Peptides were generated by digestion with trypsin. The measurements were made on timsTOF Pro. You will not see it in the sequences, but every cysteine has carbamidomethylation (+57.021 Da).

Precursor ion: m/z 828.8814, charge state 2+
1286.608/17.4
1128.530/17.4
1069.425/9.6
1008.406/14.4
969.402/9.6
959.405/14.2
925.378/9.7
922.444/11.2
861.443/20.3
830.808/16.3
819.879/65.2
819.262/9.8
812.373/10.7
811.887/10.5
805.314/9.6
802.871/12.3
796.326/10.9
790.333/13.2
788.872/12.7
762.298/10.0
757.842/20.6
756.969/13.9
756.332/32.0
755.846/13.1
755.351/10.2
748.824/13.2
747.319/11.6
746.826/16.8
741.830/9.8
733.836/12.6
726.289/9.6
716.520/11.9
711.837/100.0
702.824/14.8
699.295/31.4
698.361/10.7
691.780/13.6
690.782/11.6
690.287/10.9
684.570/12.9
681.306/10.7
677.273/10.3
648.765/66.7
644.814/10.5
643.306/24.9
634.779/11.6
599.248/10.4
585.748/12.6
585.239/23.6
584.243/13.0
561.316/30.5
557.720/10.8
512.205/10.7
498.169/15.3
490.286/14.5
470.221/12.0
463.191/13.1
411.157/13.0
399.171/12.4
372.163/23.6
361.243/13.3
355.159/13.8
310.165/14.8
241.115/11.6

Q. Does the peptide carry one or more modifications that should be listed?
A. No.

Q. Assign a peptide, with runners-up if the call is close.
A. FSHGTHEYHAETIK (high)

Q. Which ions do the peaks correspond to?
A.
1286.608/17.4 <none>
1128.530/17.4 <none>
1069.425/9.6 <none>
1008.406/14.4 <none>
969.402/9.6 <none>
959.405/14.2 <b8>
925.378/9.7 <none>
922.444/11.2 <none>
861.443/20.3 <y7>
830.808/16.3 <none>
819.879/65.2 <parent-H2O++>
819.262/9.8 <none>
812.373/10.7 <none>
811.887/10.5 <none>
805.314/9.6 <none>
802.871/12.3 <none>
796.326/10.9 <b7>
790.333/13.2 <none>
788.872/12.7 <none>
762.298/10.0 <none>
757.842/20.6 <none>
756.969/13.9 <none>
756.332/32.0 <none>
755.846/13.1 <b13++>
755.351/10.2 <y13++>
748.824/13.2 <none>
747.319/11.6 <none>
746.826/16.8 <b13-H2O++>
741.830/9.8 <none>
733.836/12.6 <none>
726.289/9.6 <none>
716.520/11.9 <none>
711.837/100.0 <y12++>
702.824/14.8 <y12-H2O++>
699.295/31.4 <b12++>
698.361/10.7 <none>
691.780/13.6 <none>
690.782/11.6 <none>
690.287/10.9 <b12-H2O++>
684.570/12.9 <none>
681.306/10.7 <none>
677.273/10.3 <none>
648.765/66.7 <b11++>
644.814/10.5 <none>
643.306/24.9 <y11++>
634.779/11.6 <none>
599.248/10.4 <none>
585.748/12.6 <none>
585.239/23.6 <none>
584.243/13.0 <b10++>
561.316/30.5 <y5>
557.720/10.8 <none>
512.205/10.7 <none>
498.169/15.3 <none>
490.286/14.5 <y4>
470.221/12.0 <none>
463.191/13.1 <none>
411.157/13.0 <none>
399.171/12.4 <none>
372.163/23.6 <b3>
361.243/13.3 <y3>
355.159/13.8 <none>
310.165/14.8 <none>
241.115/11.6 <none>

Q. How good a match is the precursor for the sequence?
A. m/z calculated: 828.8919. Resulting error: -12.7 ppm.

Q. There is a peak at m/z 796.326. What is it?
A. Identity of m/z 796.326: b7 - the first 7 residues (FSHGTHE), charge 1+.

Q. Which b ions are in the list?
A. b3, b7, b8, b10, b11, b12 and b13.